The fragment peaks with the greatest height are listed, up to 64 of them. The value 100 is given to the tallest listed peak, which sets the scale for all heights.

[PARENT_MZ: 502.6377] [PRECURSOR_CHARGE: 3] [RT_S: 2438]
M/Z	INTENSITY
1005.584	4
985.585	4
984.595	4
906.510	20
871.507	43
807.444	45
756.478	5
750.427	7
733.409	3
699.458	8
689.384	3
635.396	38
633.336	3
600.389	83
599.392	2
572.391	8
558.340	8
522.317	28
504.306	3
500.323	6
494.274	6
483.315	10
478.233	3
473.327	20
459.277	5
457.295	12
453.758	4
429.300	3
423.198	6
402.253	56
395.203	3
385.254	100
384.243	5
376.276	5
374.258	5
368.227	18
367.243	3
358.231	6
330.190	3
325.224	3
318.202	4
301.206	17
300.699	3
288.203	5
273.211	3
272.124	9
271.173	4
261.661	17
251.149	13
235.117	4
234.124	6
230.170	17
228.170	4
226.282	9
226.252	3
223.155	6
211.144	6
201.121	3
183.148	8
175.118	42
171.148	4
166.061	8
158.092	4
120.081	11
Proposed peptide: [TMT6plex]-ATVVVGDLHPLR, probability 99%
Modifications: a TMT 6/10/11-plex tag on the N-terminus; Elemental formula: C65[13C]4H117N18[15N]O18; Calculated monoisotopic mass: 1504.8929 Da; Cleavages seen: 11 of 11; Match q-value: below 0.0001; Species: Homo sapiens; Order taken from the database: none
Annotated peaks:
175.118 → y_1+
288.203 → y_2+
385.254 → y_3+
522.317 → y_4+
261.661 → y_4++
635.396 → y_5+
318.202 → y_5++
750.427 → y_6+
807.444 → y_7+
906.510 → y_8+
453.758 → y_8++
1005.584 → y_9+
301.206 → b_1+
402.253 → b_2+
600.389 → b_4+
699.458 → b_5+
756.478 → b_6+
871.507 → b_7+
984.595 → b_8+
158.092 → y_1-NH3+
271.173 → y_2-NH3+
367.243 → y_3-H2O+
368.227 → y_3-NH3+
384.243 → b_2-H2O+
483.315 → b_3-H2O+
273.211 → a_1+
374.258 → a_2+
473.327 → a_3+
572.391 → a_4+
183.148 → internal PL-CO
201.121 → internal TV
211.144 → internal PL
223.155 → internal LH-CO
235.117 → internal HP
251.149 → internal LH
272.124 → internal VGD
423.198 → internal GDLH
230.170 → intact tag

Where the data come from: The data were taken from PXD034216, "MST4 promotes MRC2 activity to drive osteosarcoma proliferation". Organism: Homo sapiens. The sample: strain: SaOS-2; material: osteosarcoma cells; tmt mix: MST4 overexpression and empty vector control, three replicates each. The proteins had been digested by trypsin. The peptide ions were fragmented by HCD; the mass spectrometer was Orbitrap Fusion.